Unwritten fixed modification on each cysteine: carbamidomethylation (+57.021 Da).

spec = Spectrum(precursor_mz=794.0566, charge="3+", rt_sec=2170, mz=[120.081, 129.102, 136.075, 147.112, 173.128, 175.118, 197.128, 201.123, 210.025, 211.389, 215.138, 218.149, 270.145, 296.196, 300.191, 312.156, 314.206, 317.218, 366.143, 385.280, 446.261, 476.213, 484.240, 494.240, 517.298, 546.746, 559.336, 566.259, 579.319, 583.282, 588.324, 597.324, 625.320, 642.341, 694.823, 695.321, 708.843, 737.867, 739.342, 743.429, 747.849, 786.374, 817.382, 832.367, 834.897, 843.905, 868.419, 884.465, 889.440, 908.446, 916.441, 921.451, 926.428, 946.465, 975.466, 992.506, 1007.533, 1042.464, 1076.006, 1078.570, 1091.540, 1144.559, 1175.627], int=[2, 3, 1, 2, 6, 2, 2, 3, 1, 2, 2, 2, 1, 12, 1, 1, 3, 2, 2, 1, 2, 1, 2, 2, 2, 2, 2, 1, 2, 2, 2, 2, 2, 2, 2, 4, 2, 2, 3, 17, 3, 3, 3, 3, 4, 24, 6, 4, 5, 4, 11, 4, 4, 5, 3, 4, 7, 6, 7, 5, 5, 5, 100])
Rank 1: SIFW[+31.9898]KPPHTFDAEFQAEVAK 85%
Chemical formula: C112H158N26O32 | Precursor error: -2.3 ppm | Intensity explained: 23% | Backbone bonds with an ion: 11 of 19 | Order not shown by the fragments: S1-I2, F3-W4, P6-D11, E13-F14
Annotation: 843.91 is y(15)^2+; 173.13 is a(2); 868.42 is b(14)^2+; 921.45 is y(8); 992.51 is y(9); 834.90 is y(15)-18^2+; 975.47 is y(9)-17; 201.12 is b(2); 129.10 is y(1)-18; 120.08 is imm. F; 517.30 is y(5); 494.24 is internal FW[+31.9898]K; 694.82 is b(11)^2+; 446.26 is y(4); 317.22 is y(3); 218.15 is y(2); 147.11 is y(1); 566.26 is b(4); 476.21 is internal AEFQ; 300.19 is y(3)-17

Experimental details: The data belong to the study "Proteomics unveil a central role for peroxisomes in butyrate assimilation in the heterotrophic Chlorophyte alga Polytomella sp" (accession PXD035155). Sample: Polytomella sp. SAG 198.80. Conditions of this sample: strain: SAG 198.80; material: cells; medium: HBP medium with butyrate (1 gC/L); time: exponential growth phase. The proteins had been digested by trypsin. For these measurements the instrument was Q Exactive HF.